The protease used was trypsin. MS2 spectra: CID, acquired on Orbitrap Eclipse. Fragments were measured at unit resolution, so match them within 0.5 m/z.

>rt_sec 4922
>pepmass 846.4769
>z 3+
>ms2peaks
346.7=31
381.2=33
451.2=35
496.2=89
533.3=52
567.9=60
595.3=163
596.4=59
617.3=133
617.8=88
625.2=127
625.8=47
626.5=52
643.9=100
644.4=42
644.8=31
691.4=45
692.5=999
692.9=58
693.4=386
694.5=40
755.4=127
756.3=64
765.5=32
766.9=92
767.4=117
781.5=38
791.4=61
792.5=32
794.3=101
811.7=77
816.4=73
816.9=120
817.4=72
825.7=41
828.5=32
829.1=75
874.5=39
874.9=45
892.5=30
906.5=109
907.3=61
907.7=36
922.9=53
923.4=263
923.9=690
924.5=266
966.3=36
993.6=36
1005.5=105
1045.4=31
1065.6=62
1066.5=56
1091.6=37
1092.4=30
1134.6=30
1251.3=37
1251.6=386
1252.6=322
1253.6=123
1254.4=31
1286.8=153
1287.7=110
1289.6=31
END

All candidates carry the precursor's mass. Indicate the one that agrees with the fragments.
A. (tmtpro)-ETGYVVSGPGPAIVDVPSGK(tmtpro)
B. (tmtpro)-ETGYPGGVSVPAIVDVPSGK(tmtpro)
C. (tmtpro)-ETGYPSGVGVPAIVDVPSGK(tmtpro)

(B)
Tally of matched b and y ions: 13 for A, 15 for B and 13 for C.

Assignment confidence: high
Explained peaks:
- 451.2: y1 +K(tmtpro)
- 595.3: y3 +SG
- 692.5: y4 +P
- 346.7: y4++
- 791.4: y5 +V
- 906.5: y6 +D
- 1005.5: y7 +V
- 1286.8: y10 +PAI
- 643.9: y10++
- 755.4: b4
- 1065.6: b8
- 1251.6: b10 +SV
- 767.4: b13++ +PAI
- 816.9: b14++ +V
- 923.9: b16++ +DV
- 1134.6: b9-H2O
- 617.3: b10-H2O++
- 596.4: y3 M+1
- 756.3: b4 M+1
- 792.5: y5 M+1
- 907.3: y6 M+1
- 1252.6: b10 M+1
- 1287.7: y10 M+1